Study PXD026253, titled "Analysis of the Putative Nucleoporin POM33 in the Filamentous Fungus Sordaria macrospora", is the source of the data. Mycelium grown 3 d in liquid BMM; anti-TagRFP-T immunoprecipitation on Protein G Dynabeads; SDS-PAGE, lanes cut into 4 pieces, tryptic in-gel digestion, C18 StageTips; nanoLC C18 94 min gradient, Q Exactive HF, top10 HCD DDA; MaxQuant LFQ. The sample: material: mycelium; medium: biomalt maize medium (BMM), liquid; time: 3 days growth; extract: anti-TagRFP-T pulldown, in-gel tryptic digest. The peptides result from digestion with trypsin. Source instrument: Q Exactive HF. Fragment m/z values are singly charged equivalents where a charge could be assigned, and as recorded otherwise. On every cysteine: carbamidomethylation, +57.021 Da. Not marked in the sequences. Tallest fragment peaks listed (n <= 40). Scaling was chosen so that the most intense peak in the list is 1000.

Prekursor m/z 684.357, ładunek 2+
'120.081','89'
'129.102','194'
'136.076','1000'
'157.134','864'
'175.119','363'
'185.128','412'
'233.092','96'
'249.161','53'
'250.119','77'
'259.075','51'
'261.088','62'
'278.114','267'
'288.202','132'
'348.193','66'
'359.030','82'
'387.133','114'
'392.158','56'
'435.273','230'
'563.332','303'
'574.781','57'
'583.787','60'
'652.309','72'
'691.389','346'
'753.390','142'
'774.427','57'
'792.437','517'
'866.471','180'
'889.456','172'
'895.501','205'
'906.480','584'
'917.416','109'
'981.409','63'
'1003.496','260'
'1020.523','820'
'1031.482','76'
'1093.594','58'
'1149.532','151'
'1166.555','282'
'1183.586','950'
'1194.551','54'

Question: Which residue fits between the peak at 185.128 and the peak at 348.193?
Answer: Observed 163.065, residue mass 163.063, matched to tyrosine (Y).

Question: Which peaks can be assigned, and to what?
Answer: {"imm. F": 120.08, "imm. Y": 136.08, "a(2)": 157.13, "y(1)": 175.12, "b(2)": 185.13, "int YN-CO": 250.12, "int YN": 278.11, "y(2)": 288.20, "b(3)": 348.19, "int YNN": 392.16, "y(3)": 435.27, "y(4)": 563.33, "y(9)-NH3^2": 583.79, "y(5)": 691.39, "y(6)-H2O": 774.43, "y(6)": 792.44, "y(7)-NH3": 889.46, "y(7)": 906.48, "y(8)-NH3": 1003.50, "y(8)": 1020.52, "y(9)-NH3": 1166.56, "y(9)": 1183.59}

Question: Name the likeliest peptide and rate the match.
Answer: AIYNNTQQFIR
Certainty: near certain

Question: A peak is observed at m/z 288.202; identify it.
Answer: The peak at m/z 288.202 comes from y(2), that is, the last 2 residues (IR), charge 1+.